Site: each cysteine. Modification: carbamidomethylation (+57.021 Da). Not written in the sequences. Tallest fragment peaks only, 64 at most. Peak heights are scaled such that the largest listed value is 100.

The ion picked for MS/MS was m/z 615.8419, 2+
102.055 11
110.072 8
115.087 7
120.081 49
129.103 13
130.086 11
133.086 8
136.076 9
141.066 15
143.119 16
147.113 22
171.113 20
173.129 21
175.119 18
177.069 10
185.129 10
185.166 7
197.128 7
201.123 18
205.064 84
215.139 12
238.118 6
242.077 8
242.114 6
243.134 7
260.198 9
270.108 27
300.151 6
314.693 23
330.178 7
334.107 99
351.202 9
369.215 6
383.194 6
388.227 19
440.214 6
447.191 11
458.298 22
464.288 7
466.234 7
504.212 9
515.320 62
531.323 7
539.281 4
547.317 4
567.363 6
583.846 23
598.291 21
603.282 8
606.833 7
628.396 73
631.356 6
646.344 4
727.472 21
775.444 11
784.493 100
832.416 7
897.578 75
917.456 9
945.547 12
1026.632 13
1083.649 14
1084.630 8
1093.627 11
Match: M(ox)GELGVLGPTIK
Match probability: 99%
PTMs: oxidation on M1
Formula: C54H95N13O17S
Calculated monoisotopic mass: 1229.6690 Da
Bond coverage: 10 of 11
From protein: Glutaryl-CoA dehydrogenase, mitochondrial (GCDH, Q92947)
Location: 100-111
Organism: Homo sapiens
Assignments: 147.113 is y1, 260.198 is y2, 458.298 is y4, 515.320 is y5, 727.472 is y7, 784.493 is y8, 897.578 is y9, 1083.649 is y11, 205.064 is b2, 334.107 is b3, 447.191 is b4, 504.212 is b5, 603.282 is b6, 129.103 is y1-H2O, 130.086 is y1-NH3, 141.066 is b2-CH4SO, 270.108 is b3-CH4SO, 383.194 is b4-CH4SO, 440.214 is b5-CH4SO, 539.281 is b6-CH4SO, 177.069 is a2, 583.846 is p-CH4SO++, 606.833 is p-H2O++, 143.119 is int(LG-CO), 171.113 is int(LG), 197.128 is int(TI-H2O), 215.139 is int(TI), 243.134 is int(EL), 369.215 is int(LGPT), 102.055 is immonium E

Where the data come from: Sample origin: Homo sapiens. Experimental condition: method: Q Exactive, LC-MS/MS. Spectra were acquired by HCD fragmentation.